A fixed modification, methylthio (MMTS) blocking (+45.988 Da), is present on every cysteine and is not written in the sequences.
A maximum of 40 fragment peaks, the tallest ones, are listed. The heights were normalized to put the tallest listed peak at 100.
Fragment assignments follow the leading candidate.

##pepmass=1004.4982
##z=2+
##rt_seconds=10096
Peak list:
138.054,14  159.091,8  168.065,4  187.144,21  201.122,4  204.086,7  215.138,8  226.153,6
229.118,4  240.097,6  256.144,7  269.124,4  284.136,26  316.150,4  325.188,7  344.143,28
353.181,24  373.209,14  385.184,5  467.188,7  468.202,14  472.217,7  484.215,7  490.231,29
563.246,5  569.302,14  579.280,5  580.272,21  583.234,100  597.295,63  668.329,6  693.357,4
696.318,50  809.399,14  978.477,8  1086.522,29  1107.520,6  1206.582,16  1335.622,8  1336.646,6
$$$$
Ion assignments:
m/z 583.23: b5
m/z 597.30: internal-PGNTNL
m/z 696.32: b6
m/z 490.23: y4
m/z 1086.52: y10
m/z 344.14: internal-IDD
m/z 284.14: internal-PW
m/z 353.18: b3
m/z 809.40: b7
m/z 468.20: b4
m/z 159.09: imm. W
m/z 484.22: internal-PGNTN
m/z 256.14: internal-PW-CO
m/z 325.19: a3
m/z 472.22: y4-H2O
m/z 240.10: b2
m/z 385.18: internal-PWT
m/z 269.12: internal-PGN
m/z 229.12: internal-ID
m/z 201.12: internal-ID-CO
Assignment: [Gln->pyro-Glu]-QQIDDLLLPGNTNLPWTS
Reliability: 90%
Runners-up: none found
Elemental formula: C90H138N22O30 | Precursor mass error: -6.5 ppm | Bonds covered: 8 of 17 | Protein: Mevalonate kinase (ERG12, P07277) | Neutral mass: 2006.982 Da | Residues whose order the peaks leave open: Q1-Q2, P9-L14, P15-S18

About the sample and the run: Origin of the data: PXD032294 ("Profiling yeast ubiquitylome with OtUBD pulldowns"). The sample was prepared from Saccharomyces cerevisiae. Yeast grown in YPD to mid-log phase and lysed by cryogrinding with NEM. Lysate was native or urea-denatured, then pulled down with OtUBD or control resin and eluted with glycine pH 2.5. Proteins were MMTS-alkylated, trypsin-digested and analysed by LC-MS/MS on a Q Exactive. Sample conditions: material: whole cell lysate, affinity pulldown eluate; medium: YPD; time: mid-exponential phase. Digest: trypsin. Instrument = Q Exactive.